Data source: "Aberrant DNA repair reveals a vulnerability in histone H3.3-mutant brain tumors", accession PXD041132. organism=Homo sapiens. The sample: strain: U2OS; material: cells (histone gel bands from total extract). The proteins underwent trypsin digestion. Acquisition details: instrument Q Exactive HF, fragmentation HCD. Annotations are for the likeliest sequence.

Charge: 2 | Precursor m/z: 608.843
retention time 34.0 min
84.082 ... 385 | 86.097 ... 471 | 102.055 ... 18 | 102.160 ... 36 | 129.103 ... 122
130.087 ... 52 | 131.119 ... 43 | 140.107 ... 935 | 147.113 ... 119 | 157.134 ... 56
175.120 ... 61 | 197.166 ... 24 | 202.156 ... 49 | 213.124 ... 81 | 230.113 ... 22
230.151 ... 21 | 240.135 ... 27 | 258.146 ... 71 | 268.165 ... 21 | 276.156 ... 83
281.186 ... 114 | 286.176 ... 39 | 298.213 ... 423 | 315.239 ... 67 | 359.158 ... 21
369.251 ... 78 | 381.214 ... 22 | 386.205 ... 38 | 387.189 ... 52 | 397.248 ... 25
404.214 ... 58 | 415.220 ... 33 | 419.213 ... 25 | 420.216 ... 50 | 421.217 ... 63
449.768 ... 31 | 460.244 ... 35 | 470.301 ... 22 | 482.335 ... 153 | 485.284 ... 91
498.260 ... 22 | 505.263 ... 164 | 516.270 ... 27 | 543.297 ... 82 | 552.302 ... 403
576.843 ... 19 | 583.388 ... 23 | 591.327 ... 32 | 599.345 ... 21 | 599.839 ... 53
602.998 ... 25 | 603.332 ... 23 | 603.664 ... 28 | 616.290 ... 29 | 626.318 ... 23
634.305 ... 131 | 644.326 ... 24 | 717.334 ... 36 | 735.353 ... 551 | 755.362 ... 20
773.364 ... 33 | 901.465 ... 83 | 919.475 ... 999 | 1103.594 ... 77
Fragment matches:
| m/z | ion |
|---|---|
| 147.113 | y1 +K |
| 276.156 | y2 +E |
| 404.214 | y3 +Q |
| 505.263 | y4 +T |
| 634.305 | y5 +E |
| 735.353 | y6 +T |
| 919.475 | y7 +K(prop) |
| 460.244 | y7²⁺ |
| 1103.594 | y8 +K(prop) |
| 552.302 | y8²⁺ |
| 298.213 | b2 +LK(prop) |
| 482.335 | b3 +K(prop) |
| 583.388 | b4 +T |
| 129.103 | y1-H2O |
| 130.087 | y1-NH3 |
| 258.146 | y2-H2O |
| 386.205 | y3-H2O |
| 387.189 | y3-NH3 |
| 616.290 | y5-H2O |
| 901.465 | y7-H2O |
| 543.297 | y8-H2O²⁺ |
| 281.186 | b2-NH3 |
| 599.839 | prec-H2O²⁺ |
| 230.113 | int TQ |
| 268.165 | int K(prop)T-H2O |
| 286.176 | int K(prop)T |
| 359.158 | int ETQ |
| 369.251 | int K(prop)K(prop) |
| 415.220 | int K(prop)TE |
| 470.301 | int K(prop)K(prop)T |
| 516.270 | int K(prop)TET |
| 599.345 | int K(prop)K(prop)TE |
| 84.082 | imm(K-NH3) |
| 86.097 | imm(L/I) |
| 102.055 | imm(E) |
Sequences that fit:
- LK(prop)K(prop)TETQEK, probability 90%
Formula: C53H93N13O19
Matched intensity: 72%
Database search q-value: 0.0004
Order not shown by the fragments: none